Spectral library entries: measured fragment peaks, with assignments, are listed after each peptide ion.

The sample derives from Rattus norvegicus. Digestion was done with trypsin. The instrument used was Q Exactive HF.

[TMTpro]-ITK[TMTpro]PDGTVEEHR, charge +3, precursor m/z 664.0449
110.071 <10.7> [immonium H]
175.119 <20.5> [y1]
230.170 <7.9>
233.181 <5.3>
305.215 <9.7> [intact tag]
312.178 <22.4> [y2]
323.225 <16.4>
390.304 <4.0> [a1]
418.299 <10.1> [b1]
433.273 <7.8>
441.221 <5.3> [y3]
791.513 <6.0>
795.525 <4.5>
827.400 <47.7> [y7]
951.649 <8.0> [b3]
1003.592 <6.4>
1006.604 <8.1>
1039.481 <31.4> [y9]
1163.729 <11.6> [b5]
1411.695 <3.9>
1416.707 <5.6>
1471.783 <5.5> [y10]
1549.910 <7.1> [b9]
1572.831 <14.9> [y11]
1597.812 <4.3>
1651.826 <5.9>
1659.864 <4.7>
1668.849 <27.0>
1676.874 <34.9>
1678.952 <10.6> [b10]
1685.915 <5.2>
1697.841 <4.0>
1757.952 <7.0>
1811.966 <9.4>
1815.981 <14.0>
1829.988 <100.0>
1834.000 <65.0>
1858.984 <8.7>
1972.102 <7.6>
1990.122 <87.2> [precursor]
Estimated confidence: almost certain

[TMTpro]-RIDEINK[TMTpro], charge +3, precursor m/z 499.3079
110.071 <60.7>
175.119 <8.2>
200.139 <6.5>
230.170 <8.9>
305.215 <18.5> [intact tag]
323.225 <30.6>
388.288 <7.6>
418.298 <8.9>
440.283 <8.6>
451.320 <24.7> [y1]
565.363 <14.2> [y2]
672.401 <9.0> [b3-NH3]
678.448 <6.8> [y3]
689.426 <33.3> [b3]
801.443 <14.3> [b4-NH3]
807.490 <8.9> [y4]
818.470 <16.8> [b4]
837.522 <6.5>
1046.582 <13.8>
1063.607 <22.2>
1109.623 <7.3>
1156.608 <11.8>
1164.636 <14.7>
1173.637 <13.9>
1175.635 <42.4>
1179.658 <8.0>
1181.660 <26.0>
1183.665 <15.7>
1184.667 <15.9>
1203.634 <13.7>
1209.655 <6.5>
1263.737 <8.9>
1266.749 <8.0>
1317.748 <11.0>
1321.761 <15.3>
1334.771 <83.5>
1338.784 <100.0>
1366.779 <13.1>
1495.908 <66.9> [precursor]
1786.048 <7.3>
Estimated confidence: almost certain

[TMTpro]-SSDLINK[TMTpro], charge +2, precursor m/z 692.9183
230.170 <7.6>
232.177 <2.8>
233.180 <5.8>
305.214 <7.8> [intact tag]
388.288 <4.2>
392.246 <5.3> [b1]
451.320 <10.9> [y1]
479.278 <2.1> [b2]
545.279 <1.5>
565.363 <19.5> [y2]
594.305 <26.0> [b3]
645.426 <3.4>
678.447 <9.1> [y3]
679.395 <2.1> [a4]
683.913 <2.8> [precursor-H2O++]
707.390 <21.8> [b4]
744.493 <2.3>
757.358 <4.1>
791.531 <11.5> [y4]
792.478 <3.7> [a5]
820.473 <20.2> [b5]
906.567 <2.5>
934.516 <8.7> [b6]
935.502 <4.5>
952.527 <4.7>
993.591 <5.3> [y6]
998.539 <2.2>
1080.623 <6.6>
1134.634 <1.5>
1152.656 <5.3>
1155.667 <4.4>
1205.682 <1.7>
1206.669 <8.5>
1209.681 <12.2>
1223.691 <68.0>
1227.704 <70.5>
1252.692 <2.4>
1255.700 <1.6>
1367.803 <3.3>
1384.828 <100.0> [precursor]
Estimated confidence: almost certain

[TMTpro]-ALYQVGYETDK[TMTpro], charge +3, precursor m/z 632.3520
110.071 <20.9>
120.081 <12.7>
136.076 <100.0> [immonium Y]
175.119 <13.3>
193.097 <16.8>
230.170 <13.7>
255.145 <10.5>
288.203 <41.8>
305.215 <17.0> [intact tag]
323.225 <22.1>
348.257 <12.0> [a1]
376.252 <18.6> [b1]
388.288 <10.2>
451.320 <49.8> [y1]
489.336 <63.1> [b2]
516.293 <10.8>
517.273 <11.4>
548.373 <12.1>
566.347 <27.0> [y2]
624.332 <27.0>
652.399 <63.1> [b3]
667.395 <44.3> [y3]
669.427 <10.6>
780.458 <83.8> [b4]
796.437 <18.6> [y4]
879.527 <13.2> [b5]
936.548 <34.0> [b6]
1016.523 <14.2> [y6]
1106.611 <13.9>
1217.786 <9.8>
1509.872 <12.1>
1511.870 <24.2>
1516.891 <11.7>
1519.899 <9.5>
1671.003 <60.5>
1674.013 <85.7>
1735.003 <26.2>
1738.012 <26.3>
1831.139 <59.9>
1895.139 <21.5>
Estimated confidence: almost certain